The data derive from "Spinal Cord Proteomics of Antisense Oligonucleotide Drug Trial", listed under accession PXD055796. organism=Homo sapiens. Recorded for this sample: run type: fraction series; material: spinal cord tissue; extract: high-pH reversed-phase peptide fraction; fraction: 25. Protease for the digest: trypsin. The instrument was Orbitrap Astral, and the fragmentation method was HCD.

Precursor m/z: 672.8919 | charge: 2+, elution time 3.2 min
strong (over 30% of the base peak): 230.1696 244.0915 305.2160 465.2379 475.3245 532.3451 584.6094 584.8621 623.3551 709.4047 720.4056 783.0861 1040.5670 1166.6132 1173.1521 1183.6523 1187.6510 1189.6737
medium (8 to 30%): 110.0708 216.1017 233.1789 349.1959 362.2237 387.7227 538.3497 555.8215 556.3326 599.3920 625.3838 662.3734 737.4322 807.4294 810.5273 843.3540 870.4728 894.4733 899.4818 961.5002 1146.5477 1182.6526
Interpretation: (+304.21)-GLGGMSSK(+304.21)
Conf.: 0.98
Not ruled out: none found
Mass error: -2.7 ppm; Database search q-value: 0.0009; Protein match: Protein-arginine deiminase type-2 (PADI2, Q9Y2J8); Order not fixed by the main ion series: G1-L2, G4-M5
Fragment matches: cleaved tag (305.2160), b2 (475.3245), b3 (532.3451), y2 (538.3497), y3 (625.3838), b5 (720.4056), b6 (807.4294), y6 (870.4728), b7 (894.4733)